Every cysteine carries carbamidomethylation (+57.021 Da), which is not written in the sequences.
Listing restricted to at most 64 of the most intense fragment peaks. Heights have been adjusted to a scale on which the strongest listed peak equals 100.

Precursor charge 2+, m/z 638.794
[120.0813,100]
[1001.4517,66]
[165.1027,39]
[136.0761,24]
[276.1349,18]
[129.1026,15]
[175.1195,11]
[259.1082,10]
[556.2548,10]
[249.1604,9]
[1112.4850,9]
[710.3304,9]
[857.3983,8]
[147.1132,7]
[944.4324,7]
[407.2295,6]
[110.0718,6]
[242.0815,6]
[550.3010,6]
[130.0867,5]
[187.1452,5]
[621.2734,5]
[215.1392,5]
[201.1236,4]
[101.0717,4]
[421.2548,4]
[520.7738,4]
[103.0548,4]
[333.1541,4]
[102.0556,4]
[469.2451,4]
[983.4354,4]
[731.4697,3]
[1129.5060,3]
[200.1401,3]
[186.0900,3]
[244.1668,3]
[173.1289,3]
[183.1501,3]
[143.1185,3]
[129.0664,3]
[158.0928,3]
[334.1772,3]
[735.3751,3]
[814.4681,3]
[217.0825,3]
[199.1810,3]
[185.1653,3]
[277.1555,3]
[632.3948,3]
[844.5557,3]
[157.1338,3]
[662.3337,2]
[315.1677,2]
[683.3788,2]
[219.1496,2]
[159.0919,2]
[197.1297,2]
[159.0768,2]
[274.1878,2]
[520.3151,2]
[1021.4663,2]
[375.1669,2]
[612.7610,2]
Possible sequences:
- FQGSFCEFVR (very high)
PTMs: only the fixed ones | Molecular formula: C58H81N15O16S | Monoisotopic mass: 1275.5706 Da | Intensity explained: 56% | Precursor neutral mass: 1275.573 Da
Peak identities:
| m/z | ion |
|---|---|
| 120.0813 | F immonium |
| 1001.4517 | y8 |
| 276.1349 | b2 |
| 175.1195 | y1 |
| 259.1082 | b2-NH3 |
| 556.2548 | y9-H2O 2+ |
| 1112.4850 | y9-NH3 |
| 710.3304 | y5 |
| 857.3983 | y6 |
| 944.4324 | y7 |
| 550.3010 | y4 |
| 101.0717 | Q immonium |
| 421.2548 | y3 |
| 333.1541 | b3 |
| 102.0556 | E immonium |
| 983.4354 | y8-H2O |
| 1129.5060 | y9 |
| 158.0928 | y1-NH3 |
| 274.1878 | y2 |

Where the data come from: Taxon: Homo sapiens. Digestion was done with trypsin. Ion dissociation was performed by HCD.